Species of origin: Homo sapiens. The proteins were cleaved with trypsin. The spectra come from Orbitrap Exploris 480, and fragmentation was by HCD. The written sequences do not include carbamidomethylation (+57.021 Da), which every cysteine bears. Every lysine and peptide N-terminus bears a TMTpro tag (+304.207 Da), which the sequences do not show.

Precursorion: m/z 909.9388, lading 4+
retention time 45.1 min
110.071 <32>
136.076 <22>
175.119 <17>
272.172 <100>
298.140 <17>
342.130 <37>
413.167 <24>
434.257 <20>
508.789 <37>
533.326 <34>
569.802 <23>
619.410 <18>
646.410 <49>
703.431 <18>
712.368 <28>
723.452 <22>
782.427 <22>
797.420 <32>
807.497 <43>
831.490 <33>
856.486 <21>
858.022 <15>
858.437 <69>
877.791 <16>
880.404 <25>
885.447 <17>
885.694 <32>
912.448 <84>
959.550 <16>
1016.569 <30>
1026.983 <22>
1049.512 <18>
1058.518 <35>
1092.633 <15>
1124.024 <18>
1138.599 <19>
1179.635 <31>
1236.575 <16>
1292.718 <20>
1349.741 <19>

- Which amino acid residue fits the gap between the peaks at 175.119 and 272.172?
  Between the peaks lies a gap of 97.053, matching proline (P), for which the residue mass is 97.053.

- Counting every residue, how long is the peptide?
  It has 32 residues.

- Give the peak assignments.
    175.119 y1+
  272.172 y2+
  298.140 y4++
  880.404 y7+
  1236.575 y11+
  434.257 b1+
  533.326 b2+
  646.410 b3+
  703.431 b4+
  831.490 b5+
  959.550 b6+
  1016.569 b7+
  1179.635 b8+
  1292.718 b9+
  1349.741 b10+
  858.437 b14++
  1058.518 b18++
  782.427 y7-H3PO4+
  1138.599 y11-H3PO4+
  569.802 y11-H3PO4++
  712.368 y14-H3PO4++
  912.448 y18-H3PO4++
  1026.983 y21-H3PO4++
  1124.024 y23-H3PO4++
  1049.512 b18-H2O++
  885.447 precursor-H3PO4++++
  110.071 imm H
  136.076 imm Y
  885.694 precursor-H3PO4++++ M+1

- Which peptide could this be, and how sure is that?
  EVLGQQGYIGHGGDPSSEPTSPASTPSTRS[Phospho]PR
Probability: 90%
Alternatives: EVLGQQGYIGHGGDPSSEPTSPASTPS[Phospho]TRSPR (5%)

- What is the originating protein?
  Tripartite motif-containing protein 46 (TRIM46, Q7Z4K8), residues 59 to 90.

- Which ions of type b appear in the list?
  b1, b2, b3, b4, b5, b6, b7, b8, b9, b10, b14 and b18.